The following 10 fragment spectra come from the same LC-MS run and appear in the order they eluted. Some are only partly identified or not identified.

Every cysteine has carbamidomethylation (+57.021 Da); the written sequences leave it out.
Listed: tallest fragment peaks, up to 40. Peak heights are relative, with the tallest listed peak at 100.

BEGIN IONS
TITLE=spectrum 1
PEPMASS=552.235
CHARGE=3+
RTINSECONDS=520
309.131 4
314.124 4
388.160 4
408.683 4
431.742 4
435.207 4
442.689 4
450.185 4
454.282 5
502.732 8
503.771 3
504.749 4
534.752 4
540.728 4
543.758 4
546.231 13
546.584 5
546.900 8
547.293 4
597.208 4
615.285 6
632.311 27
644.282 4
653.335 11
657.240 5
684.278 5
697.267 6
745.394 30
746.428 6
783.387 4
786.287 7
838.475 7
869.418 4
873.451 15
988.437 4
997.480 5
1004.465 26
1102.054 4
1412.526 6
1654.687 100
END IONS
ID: ARGY(+79.97)EESEGHNTPK 60%
Neutral mass: 1653.683 Da
Peak identities:
- 1654.687: parent
- 546.231: parent-18(3+)
- 653.335: y6
- 786.287: b6
- 697.267: b12-18(2+)
- 657.240: b5
- 869.418: y8
- 435.207: y8(2+)

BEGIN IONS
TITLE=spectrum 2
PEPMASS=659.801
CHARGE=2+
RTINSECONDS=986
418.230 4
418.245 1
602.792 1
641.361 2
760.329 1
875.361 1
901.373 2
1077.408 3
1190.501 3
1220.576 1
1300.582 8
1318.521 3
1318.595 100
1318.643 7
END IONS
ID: KLDSDVY(+79.97)PSSK 90%
Molecular formula: C54H88N13O23P | Intensity explained: 83% | Source protein: Glutamine and serine-rich protein 1 (QSER1, Q2KHR3) | Neutral mass: 1317.587 Da | Residues the ladder does not order: D3-S4, V6-Y7, P8-K11
Peak identities:
- 1318.595: parent
- 418.230: y4
- 1077.408: y9
- 1190.501: y10
- 901.373: b7
- 875.361: y7
- 760.329: y6

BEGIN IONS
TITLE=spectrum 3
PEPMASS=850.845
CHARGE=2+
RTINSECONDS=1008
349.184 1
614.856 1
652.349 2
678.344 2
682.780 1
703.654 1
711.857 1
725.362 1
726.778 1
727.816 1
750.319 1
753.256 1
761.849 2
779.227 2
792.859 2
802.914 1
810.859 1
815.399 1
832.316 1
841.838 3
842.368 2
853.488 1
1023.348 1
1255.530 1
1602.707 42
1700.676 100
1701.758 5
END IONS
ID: SDNLSDS(+79.97)SHSEISSR 20%; alternatively S(+79.97)DNLSDSSHSEISSR 15%; alternatively SDNLS(+79.97)DSSHSEISSR 15%; alternatively SDNLSDSS(+79.97)HSEISSR 10%
The doubt is over which residue is modified.
Neutral mass: 1699.675 Da
Peak identities (first sequence):
- 1700.676: parent
- 841.838: parent-18(2+)
- 678.344: y6
- 815.399: y7
- 349.184: y3
- 1023.348: b9

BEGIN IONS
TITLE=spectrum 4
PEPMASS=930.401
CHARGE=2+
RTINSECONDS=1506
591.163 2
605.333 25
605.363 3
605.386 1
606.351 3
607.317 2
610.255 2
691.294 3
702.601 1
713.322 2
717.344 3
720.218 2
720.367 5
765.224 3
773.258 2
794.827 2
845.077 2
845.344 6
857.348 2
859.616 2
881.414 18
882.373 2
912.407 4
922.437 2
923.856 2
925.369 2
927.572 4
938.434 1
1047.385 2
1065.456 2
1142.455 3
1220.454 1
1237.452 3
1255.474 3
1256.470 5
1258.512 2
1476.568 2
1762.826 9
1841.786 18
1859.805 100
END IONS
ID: VATLNSEEES(+79.97)DPPTYK 70%; alternatively VATLNS(+79.97)EEESDPPTYK 20%
The doubt is over which residue is modified.
Source protein: Vigilin (HDLBP, Q00341) | Neutral mass: 1858.787 Da
Peak identities (first sequence):
- 1859.805: parent
- 605.333: y5
- 881.414: parent-98(2+)
- 845.344: y14(2+)
- 1256.470: y10-18
- 720.367: y6
- 1237.452: b11-18
- 1255.474: b11
- 794.827: y13(2+)

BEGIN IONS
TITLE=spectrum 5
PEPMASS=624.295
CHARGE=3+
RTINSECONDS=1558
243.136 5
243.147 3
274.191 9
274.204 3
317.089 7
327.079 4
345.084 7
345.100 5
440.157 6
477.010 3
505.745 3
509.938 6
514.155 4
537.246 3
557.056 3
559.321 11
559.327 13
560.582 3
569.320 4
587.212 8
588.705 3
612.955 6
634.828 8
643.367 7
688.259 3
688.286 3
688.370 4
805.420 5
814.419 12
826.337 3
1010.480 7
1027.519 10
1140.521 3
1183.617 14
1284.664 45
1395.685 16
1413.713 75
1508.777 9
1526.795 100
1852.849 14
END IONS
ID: Y(+79.97)TLETRPNQEGIDVR 95%
Molecular formula: C76H124N23O30P | Intensity explained: 79% | Source protein: Insulin-degrading enzyme (IDE, P14735) | Neutral mass: 1869.863 Da | Residues the ladder does not order: P7-Q9, G11-D13, V14-R15
Peak identities:
- 1526.795: y13
- 1413.713: y12
- 1284.664: y11
- 1395.685: y12-18
- 1183.617: y10
- 814.419: y14(2+)
- 559.321: y5
- 1027.519: y9
- 274.191: y2
- 1508.777: y13-18
- 587.212: b4
- 317.089: a2
- 345.084: b2
- 1010.480: y9-17
- 440.157: b3-18
- 805.420: y14-18(2+)
- 243.136: y4-17(2+)
- 327.079: b2-18
- 688.370: y6
- 688.259: b5
- 505.745: y9-17(2+)

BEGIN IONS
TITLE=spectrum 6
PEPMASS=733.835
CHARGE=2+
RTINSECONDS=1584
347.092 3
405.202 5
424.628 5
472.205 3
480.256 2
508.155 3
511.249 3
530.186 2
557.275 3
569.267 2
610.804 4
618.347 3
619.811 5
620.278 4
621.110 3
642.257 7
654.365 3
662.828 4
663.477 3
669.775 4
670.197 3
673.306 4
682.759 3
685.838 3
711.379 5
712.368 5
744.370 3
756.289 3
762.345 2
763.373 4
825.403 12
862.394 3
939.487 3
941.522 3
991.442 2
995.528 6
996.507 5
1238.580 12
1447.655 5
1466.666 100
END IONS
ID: DIY(+79.97)GLNGQIEHK 90%
Molecular formula: C61H96N17O23P | Intensity explained: 53% | Source protein: Lipid droplet-associated hydrolase (LDAH, Q9H6V9) | Neutral mass: 1465.655 Da | Residues the ladder does not order: D1-I2, G4-L5, Q8-K12
Peak identities:
- 1466.666: parent
- 1238.580: y10
- 642.257: b5
- 995.528: y9
- 711.379: y6
- 756.289: b6
- 654.365: y5

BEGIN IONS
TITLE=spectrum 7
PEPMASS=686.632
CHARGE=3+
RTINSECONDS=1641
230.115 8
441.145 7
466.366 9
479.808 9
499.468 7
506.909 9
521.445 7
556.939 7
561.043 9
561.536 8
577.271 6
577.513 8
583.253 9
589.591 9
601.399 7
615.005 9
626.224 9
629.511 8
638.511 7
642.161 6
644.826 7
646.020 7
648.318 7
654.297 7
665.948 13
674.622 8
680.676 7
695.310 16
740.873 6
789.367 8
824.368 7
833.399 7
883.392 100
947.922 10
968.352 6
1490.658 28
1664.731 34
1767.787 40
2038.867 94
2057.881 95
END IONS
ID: YETSSTSAGDRY(+79.97)DSLLGR 85%
Molecular formula: C82H129N24O36P | Intensity explained: 45% | Source protein: Protein phosphatase 1 regulatory subunit 12A (PPP1R12A, O14974) | Neutral mass: 2056.874 Da | Residues the ladder does not order: S7-R18
Peak identities:
- 883.392: y16(2+)
- 2057.881: parent
- 1664.731: y15
- 1490.658: y13
- 695.310: y12(2+)
- 947.922: y17(2+)
- 789.367: y14(2+)
- 824.368: y15-17(2+)

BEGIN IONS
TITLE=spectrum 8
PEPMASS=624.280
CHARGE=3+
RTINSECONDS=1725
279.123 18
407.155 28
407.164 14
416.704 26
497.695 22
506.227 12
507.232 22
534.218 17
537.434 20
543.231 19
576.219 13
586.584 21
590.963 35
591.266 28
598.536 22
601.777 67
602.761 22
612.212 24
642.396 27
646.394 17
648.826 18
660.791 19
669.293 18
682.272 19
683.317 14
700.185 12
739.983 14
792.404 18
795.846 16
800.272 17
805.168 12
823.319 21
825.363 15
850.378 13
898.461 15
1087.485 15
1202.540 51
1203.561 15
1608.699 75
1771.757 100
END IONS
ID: VYENYPTY(+79.97)DLTERK 90%
Molecular formula: C81H120N19O30P | Intensity explained: 44% | Source protein: Protein DEK (DEK, P35659) | Neutral mass: 1869.818 Da | Residues the ladder does not order: E3-N4, P6-D9, L10-K14
Peak identities:
- 1771.757: y13
- 1608.699: y12
- 601.777: y9(2+)
- 1202.540: y9
- 407.155: internal YEN
- 669.293: b5
- 646.394: y5
- 795.846: y12-18(2+)
- 1087.485: y8-18
- 683.317: y10(2+)
- 850.378: b7-17
- 506.227: b4

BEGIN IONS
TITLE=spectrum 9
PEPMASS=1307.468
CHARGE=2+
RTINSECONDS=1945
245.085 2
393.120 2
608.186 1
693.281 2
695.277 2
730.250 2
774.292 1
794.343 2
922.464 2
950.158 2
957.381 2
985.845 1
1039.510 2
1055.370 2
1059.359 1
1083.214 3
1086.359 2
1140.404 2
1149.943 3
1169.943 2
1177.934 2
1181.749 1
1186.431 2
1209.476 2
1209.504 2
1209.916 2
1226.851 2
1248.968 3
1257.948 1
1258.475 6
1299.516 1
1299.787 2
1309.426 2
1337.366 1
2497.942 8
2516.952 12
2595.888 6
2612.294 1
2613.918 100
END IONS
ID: EM(+15.99)DESLANLS(+79.97)EDEYYS(+79.97)EEER 50%
Neutral mass: 2612.921 Da
Peak identities:
- 2613.918: parent
- 1258.475: parent-98(2+)
- 1055.370: y7
- 794.343: y6-98
- 957.381: y7-98
- 1186.431: b10
- 774.292: b7-18
- 608.186: b5

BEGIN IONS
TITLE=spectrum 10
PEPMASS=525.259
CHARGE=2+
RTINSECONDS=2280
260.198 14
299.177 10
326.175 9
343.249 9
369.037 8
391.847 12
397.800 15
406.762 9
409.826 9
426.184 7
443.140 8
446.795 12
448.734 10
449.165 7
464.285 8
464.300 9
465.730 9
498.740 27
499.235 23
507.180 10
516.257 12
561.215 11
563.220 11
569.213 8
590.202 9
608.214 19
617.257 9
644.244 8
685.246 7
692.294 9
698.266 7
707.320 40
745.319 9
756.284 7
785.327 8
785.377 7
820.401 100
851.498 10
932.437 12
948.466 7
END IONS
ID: TQLY(+79.97)GFLK 99%
Molecular formula: C47H73N10O15P | Intensity explained: 38% | Source protein: GRIP and coiled-coil domain-containing protein 2 (GCC2, Q8IWJ2) | Neutral mass: 1048.503 Da | Residues the ladder does not order: G5-F6, L7-K8
Peak identities:
- 820.401: y6
- 707.320: y5
- 260.198: y2
- 516.257: parent-18(2+)
- 561.215: internal LY(+79.97)GF
- 326.175: b3-17
- 464.285: y4
- 948.466: y7

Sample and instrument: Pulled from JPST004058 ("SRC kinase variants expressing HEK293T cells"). Taxonomy: Homo sapiens. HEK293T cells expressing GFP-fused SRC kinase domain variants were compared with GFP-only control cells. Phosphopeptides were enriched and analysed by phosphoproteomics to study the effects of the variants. Experimental condition: strain: HEK293T; material: cell lysate; extract: TiO2 phosphopeptide enrichment. Digestion enzyme: trypsin.